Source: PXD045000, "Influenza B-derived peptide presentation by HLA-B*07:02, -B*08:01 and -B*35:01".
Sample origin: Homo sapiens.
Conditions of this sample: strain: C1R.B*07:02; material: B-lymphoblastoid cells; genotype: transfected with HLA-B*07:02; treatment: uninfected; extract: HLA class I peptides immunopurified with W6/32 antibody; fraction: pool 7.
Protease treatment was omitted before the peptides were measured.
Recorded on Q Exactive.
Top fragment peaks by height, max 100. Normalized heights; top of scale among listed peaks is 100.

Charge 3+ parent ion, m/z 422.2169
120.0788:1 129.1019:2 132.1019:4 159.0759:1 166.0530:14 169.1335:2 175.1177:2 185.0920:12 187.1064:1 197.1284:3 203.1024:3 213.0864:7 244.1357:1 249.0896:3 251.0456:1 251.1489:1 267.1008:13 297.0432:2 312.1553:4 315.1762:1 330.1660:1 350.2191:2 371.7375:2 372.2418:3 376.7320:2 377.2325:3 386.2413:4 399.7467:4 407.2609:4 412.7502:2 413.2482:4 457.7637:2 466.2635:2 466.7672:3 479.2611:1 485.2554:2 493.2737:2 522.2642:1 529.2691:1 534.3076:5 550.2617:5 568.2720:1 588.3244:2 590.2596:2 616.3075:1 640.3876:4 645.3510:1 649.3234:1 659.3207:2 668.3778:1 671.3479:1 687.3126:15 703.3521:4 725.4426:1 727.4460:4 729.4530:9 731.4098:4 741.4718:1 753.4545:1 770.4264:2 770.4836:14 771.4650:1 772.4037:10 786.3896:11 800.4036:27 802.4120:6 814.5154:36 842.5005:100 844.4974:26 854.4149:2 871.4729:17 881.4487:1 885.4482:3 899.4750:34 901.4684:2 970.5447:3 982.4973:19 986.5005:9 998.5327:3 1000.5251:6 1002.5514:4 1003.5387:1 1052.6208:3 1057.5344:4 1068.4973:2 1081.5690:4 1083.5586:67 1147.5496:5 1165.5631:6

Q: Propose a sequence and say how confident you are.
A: VPDVTHHLVTM[Oxidation]
Estimated probability: 99%

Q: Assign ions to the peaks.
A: 899.4750 is b8, 871.4729 is a8, 166.0530 is y1, 267.1008 is y2, 786.3896 is b7, 1165.5631 is y10, 1147.5496 is y10-H2O, 1081.5690 is b10-H2O, 312.1553 is b3, 970.5447 is a9, 203.1024 is y2-CH4SO, 197.1284 is b2, 998.5327 is b9, 249.0896 is y2-H2O, 169.1335 is a2, 854.4149 is y7, 1068.4973 is y9, 649.3234 is b6, 479.2611 is y4, 616.3075 is y5, 881.4487 is b8-H2O

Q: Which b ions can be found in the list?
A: b2, b3, b6, b7, b8 and b9.

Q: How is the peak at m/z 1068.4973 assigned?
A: That peak, m/z 1068.4973, is y9: the last 9 residues (DVTHHLVTM), charge 1+.

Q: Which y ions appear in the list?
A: y1, y2, y4, y5, y7, y9 and y10.

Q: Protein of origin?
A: Zinc finger protein 410 (ZNF410, Q86VK4), residues 437 to 447.